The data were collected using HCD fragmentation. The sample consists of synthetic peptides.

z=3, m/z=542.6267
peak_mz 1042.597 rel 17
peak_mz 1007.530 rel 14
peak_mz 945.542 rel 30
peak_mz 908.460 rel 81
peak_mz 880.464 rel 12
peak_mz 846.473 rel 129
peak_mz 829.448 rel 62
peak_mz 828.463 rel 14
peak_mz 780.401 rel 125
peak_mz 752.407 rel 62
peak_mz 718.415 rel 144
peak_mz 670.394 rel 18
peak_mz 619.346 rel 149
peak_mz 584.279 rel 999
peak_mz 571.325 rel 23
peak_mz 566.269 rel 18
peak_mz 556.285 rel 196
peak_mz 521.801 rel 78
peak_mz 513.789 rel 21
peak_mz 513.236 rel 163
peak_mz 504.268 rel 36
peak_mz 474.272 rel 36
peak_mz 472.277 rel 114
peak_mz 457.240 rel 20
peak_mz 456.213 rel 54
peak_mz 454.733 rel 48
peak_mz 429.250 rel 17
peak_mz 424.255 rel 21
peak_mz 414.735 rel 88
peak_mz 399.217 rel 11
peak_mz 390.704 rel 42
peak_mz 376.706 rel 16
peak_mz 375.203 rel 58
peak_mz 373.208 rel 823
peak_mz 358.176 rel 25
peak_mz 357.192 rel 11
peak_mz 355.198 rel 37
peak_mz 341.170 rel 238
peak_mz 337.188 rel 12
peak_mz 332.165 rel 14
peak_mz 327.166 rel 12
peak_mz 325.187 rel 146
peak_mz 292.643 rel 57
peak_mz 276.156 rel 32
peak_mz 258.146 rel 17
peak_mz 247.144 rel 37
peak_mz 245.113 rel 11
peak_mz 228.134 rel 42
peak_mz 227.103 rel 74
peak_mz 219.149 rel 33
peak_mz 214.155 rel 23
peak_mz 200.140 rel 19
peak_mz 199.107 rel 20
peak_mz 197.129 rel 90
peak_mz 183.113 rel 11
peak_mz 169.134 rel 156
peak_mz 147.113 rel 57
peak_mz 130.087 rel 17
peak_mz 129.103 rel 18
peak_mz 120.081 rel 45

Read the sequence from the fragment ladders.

Neutral precursor mass: 1624.858 Da, from m/z 542.6267 at charge 3+.

The y series goes from the C-terminus, and its starting value is water plus a proton (19.018):
y1 147.113: +128.095 = K
y2 276.156: +129.043 = E
y3 373.208: +97.052 = P
y4 472.277: +99.069 = V
y5 619.346: +147.069 = F
y6 718.415: +99.069 = V
y7 846.473: +128.058 = Q
y8 945.542: +99.069 = V
y9 1042.597: +97.055 = P
What remains between the final y ion and the whole peptide (MH+)? 583.27 = residues left unassigned

Reading from the N-terminal end, the b series starts at a proton (1.007):
b? 584.279: +583.272 = residues left unassigned
b? 780.401: +196.122 = a gap (could be P + V, in either order)
b? 908.460: +128.059 = Q
b? 1007.530: +99.070 = V

The steps fix {583.272}PVQVFVPEK, where a mass stands for residues that they leave open.

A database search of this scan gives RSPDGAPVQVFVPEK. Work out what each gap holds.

Gap 583.272 -> RSPDGA (583.271)
Peptide mass: 1624.857 Da (calculated).

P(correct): 99%
Fragment matches:
120.081: immonium F
129.103: y1-H2O
130.087: y1-NH3
147.113: y1
169.134: internal PV-CO
197.129: internal PV
199.107: internal PE-CO
200.140: internal VQ-CO
219.149: internal VF-CO
227.103: internal PE
228.134: internal VQ
247.144: internal VF
258.146: y2-H2O
276.156: y2
292.643: b6++
325.187: internal PVQ
332.165: b7-H2O++
341.170: b7++
355.198: y3-H2O
373.208: y3
375.203: internal QVF
390.704: b8++
414.735: y7-H2O++
424.255: internal PVQV
454.733: b9++
472.277: y4
474.272: internal VQVF
504.268: b10++
521.801: y9++
556.285: a6
566.269: b6-H2O
571.325: internal PVQVF
584.279: b6
619.346: y5
670.394: internal PVQVFV
718.415: y6
752.407: a8
780.401: b8
828.463: y7-H2O
829.448: y7-NH3
846.473: y7
880.464: a9
908.460: b9
945.542: y8
1007.530: b10
1042.597: y9